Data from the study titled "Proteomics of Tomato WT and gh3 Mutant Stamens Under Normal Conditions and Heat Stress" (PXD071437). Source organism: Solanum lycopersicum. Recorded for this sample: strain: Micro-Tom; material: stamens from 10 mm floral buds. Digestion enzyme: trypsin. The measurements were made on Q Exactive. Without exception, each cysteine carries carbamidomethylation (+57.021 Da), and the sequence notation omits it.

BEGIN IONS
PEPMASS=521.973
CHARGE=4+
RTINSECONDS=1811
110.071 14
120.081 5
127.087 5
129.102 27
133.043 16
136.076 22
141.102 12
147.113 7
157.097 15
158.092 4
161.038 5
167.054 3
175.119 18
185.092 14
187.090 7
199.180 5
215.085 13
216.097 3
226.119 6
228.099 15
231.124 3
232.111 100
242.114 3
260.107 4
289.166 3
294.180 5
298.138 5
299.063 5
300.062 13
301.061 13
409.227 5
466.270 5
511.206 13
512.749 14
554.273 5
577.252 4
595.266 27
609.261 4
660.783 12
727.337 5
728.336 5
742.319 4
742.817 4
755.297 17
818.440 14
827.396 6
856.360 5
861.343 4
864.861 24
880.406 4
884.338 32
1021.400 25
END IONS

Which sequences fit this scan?
1. CVPSGTYGNKHECPCYR 99%

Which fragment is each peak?
immonium H	110.071
a(1)	133.043
immonium Y	136.076
internal-PS-CO	157.097
y(1)-NH3	158.092
y(1)	175.119
internal-PS	185.092
a(2)	232.111
internal-PSG	242.114
b(2)	260.107
y(4)++	298.138
y(7)++	511.206
y(4)-H2O	577.252
y(4)	595.266
y(15)+++	609.261
y(10)++	660.783
y(11)++	742.319
y(11)++ isotope	742.817
y(5)	755.297
y(14)-NH3++	856.360
y(14)++	864.861
y(6)	884.338
y(7)	1021.400

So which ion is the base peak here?
The peak at m/z 232.111 is a(2): the first 2 residues (CV), charge 1+, minus CO.

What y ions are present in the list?
y1, y4, y5, y6, y7, y10, y11, y14 and y15.

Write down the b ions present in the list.
b2.

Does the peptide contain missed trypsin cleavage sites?
Missed cleavage count: 1; located after K10.